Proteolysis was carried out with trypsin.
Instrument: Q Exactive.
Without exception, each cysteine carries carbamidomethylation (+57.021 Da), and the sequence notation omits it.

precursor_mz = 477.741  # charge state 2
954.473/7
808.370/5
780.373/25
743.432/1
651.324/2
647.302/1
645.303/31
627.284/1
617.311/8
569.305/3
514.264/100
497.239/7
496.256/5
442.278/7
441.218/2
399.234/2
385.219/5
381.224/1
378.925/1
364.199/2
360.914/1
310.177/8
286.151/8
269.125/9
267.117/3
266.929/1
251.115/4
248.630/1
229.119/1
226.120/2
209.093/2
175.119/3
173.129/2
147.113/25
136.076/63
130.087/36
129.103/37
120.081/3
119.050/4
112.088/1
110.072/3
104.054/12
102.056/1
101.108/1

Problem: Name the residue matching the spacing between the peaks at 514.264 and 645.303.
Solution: The gap comes to 131.039. The residue that fits is methionine (M), residue mass 131.040.

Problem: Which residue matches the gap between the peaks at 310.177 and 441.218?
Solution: The match is methionine (M): gap 131.041, residue mass 131.040.

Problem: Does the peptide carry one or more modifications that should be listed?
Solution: No, there is none to report.

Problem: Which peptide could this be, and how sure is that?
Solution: ERLDMYK [0.99]

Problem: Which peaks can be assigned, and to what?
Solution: 147.113 = y1, 310.177 = y2, 441.218 = y3, 286.151 = b2, 399.234 = b3, 514.264 = b4, 645.303 = b5, 808.370 = b6, 129.103 = y1-18, 130.087 = y1-17, 651.324 = y5-18, 269.125 = b2-17, 381.224 = b3-18, 496.256 = b4-18, 497.239 = b4-17, 248.630 = b4-18^2, 102.056 = a1, 617.311 = a5, 780.373 = a6, 954.473 = precursor, 229.119 = internal-LD, 385.219 = internal-RLD, 101.108 = immonium K, 104.054 = immonium M, 112.088 = immonium R-17, 136.076 = immonium Y

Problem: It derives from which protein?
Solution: 4-phosphoerythronate dehydrogenase (pdxB, A0A0B7GX89, Treponema phagedenis), residues 60 to 66.

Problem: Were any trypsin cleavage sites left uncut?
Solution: Missed after R2; count 1.

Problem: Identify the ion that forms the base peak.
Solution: At m/z 514.264: b4, corresponding to the first 4 residues (ERLD), charge 1+.